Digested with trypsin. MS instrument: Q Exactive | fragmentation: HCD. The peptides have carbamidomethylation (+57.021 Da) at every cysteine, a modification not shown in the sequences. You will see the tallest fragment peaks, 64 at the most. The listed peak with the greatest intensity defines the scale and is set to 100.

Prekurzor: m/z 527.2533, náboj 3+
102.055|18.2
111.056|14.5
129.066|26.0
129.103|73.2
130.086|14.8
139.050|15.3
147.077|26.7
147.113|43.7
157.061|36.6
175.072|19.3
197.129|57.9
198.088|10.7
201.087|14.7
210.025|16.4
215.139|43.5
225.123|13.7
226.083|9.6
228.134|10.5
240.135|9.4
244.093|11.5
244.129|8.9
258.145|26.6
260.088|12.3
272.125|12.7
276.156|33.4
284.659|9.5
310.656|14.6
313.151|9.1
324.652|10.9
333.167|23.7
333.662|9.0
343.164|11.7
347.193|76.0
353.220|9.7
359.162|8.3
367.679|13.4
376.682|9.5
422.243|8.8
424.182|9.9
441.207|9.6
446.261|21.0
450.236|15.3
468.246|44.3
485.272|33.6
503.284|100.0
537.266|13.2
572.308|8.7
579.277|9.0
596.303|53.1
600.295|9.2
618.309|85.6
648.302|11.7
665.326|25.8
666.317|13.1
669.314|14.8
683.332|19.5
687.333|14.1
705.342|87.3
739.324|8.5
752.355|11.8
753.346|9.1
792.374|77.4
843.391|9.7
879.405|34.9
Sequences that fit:
- EIKDQSSSSN[Deamidated]GVAEK: 99%
Monoisotopic mass: 1578.7373 Da
Ions assigned: [(147.113, "y1"), (276.156, "y2"), (347.193, "y3"), (446.261, "y4"), (503.284, "y5"), (618.309, "y6"), (705.342, "y7"), (792.374, "y8"), (879.405, "y9"), (669.314, "y13++"), (129.103, "y1-H2O"), (130.086, "y1-NH3"), (258.145, "y2-H2O"), (485.272, "y5-H2O"), (600.295, "y6-H2O"), (687.333, "y7-H2O"), (225.123, "b2-H2O"), (353.220, "b3-H2O"), (468.246, "b4-H2O"), (596.303, "b5-H2O"), (683.332, "b6-H2O"), (102.055, "a1"), (215.139, "a2"), (147.077, "internal SS-CO"), (157.061, "internal SS-H2O"), (175.072, "internal SS"), (201.087, "internal AE"), (228.134, "internal GVA"), (244.093, "internal DQ"), (244.129, "internal KD"), (260.088, "internal SN[Deamidated]G"), (272.125, "internal N[Deamidated]GV"), (343.164, "internal N[Deamidated]GVA")]